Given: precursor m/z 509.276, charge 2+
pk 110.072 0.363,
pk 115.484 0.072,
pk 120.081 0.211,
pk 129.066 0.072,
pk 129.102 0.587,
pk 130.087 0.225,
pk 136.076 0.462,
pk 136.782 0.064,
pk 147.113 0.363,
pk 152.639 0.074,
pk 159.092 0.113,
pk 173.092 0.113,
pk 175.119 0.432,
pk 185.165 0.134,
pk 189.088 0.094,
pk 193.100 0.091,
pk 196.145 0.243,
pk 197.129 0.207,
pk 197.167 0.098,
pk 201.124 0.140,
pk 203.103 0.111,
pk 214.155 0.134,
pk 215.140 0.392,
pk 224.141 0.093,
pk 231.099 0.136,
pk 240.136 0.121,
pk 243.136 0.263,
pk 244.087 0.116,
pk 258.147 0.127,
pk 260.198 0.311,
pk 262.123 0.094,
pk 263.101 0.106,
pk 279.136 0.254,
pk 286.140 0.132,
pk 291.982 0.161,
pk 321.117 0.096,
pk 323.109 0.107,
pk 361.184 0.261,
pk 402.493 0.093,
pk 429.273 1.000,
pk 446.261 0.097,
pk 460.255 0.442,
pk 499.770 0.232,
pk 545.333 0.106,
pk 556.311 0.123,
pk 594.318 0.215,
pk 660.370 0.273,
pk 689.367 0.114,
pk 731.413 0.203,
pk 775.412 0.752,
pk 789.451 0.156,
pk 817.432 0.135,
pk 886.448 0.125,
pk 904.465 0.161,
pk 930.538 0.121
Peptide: IETEVADLK [almost certain]
PTMs: none
Theoretical neutral mass: 1016.5390 Da
Explained intensity: 30%
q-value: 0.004
Neutral mass: 1016.537 Da
Peak identities:
775.412: y7+
129.102: y1-H2O+
215.140: a2+
147.113: y1+
260.198: y2+
243.136: b2+
130.087: y1-NH3+
904.465: y8+
286.140: internal-VAD
886.448: y8-H2O+
545.333: y5+
446.261: y4+

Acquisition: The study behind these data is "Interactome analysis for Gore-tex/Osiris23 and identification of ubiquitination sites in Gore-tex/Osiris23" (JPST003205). The specimen is from Drosophila melanogaster. S2 cells transfected with HA- or Flag-tagged Gox; RIPA lysis; immunoprecipitation with antibody magnetic beads; digestion; nanoLC C18 with LTQ-Orbitrap Velos Pro (CID, experiment 1) or Orbitrap Eclipse with Aurora column (HCD, experiments 2-3), data-dependent. Experimental condition: strain: Schneider 2 (S2) cells; material: cultured cells; medium: Sf-900II serum-free medium. Protease used: trypsin.